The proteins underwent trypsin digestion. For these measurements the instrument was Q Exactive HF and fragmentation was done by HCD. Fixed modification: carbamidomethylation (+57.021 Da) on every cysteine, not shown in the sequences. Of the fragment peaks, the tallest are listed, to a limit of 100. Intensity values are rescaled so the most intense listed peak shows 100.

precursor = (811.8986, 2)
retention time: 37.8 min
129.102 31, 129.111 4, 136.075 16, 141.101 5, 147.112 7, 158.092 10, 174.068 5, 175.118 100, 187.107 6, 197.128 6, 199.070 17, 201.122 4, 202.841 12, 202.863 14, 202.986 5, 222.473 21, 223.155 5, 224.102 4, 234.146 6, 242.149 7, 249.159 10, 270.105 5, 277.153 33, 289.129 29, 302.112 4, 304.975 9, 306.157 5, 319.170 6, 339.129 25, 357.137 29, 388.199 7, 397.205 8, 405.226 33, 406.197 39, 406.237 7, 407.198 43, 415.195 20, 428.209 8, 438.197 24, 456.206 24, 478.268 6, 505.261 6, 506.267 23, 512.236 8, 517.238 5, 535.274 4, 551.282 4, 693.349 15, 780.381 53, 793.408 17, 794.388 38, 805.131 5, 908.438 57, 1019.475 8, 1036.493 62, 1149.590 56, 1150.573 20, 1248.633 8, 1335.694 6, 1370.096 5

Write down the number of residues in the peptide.
The peptide has 16 residues.

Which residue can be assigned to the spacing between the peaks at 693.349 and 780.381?
For a gap of 87.032, the match is serine (S), with residue mass 87.032.

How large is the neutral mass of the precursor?
1621.783 Da = 2 × (m/z − 1.00728).

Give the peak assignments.
175.12 is y1; 1036.49 is y10; 908.44 is y9; 1149.59 is y11; 780.38 is y8; 406.20 is y4; 357.14 is b4-H2O; 456.21 is b5-H2O; 199.07 is b2-H2O; 693.35 is y7; 158.09 is y1-NH3; 1248.63 is y12; 1019.48 is y10-NH3; 388.20 is y4-H2O; 242.15 is internal LQ; 1335.69 is y13; 187.11 is internal SV; 319.17 is y3; 270.11 is b3-H2O; 129.11 is imm. R; 201.12 is internal SL

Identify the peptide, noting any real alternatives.
ESASVLQQSSSLSGSR (prob. 0.99)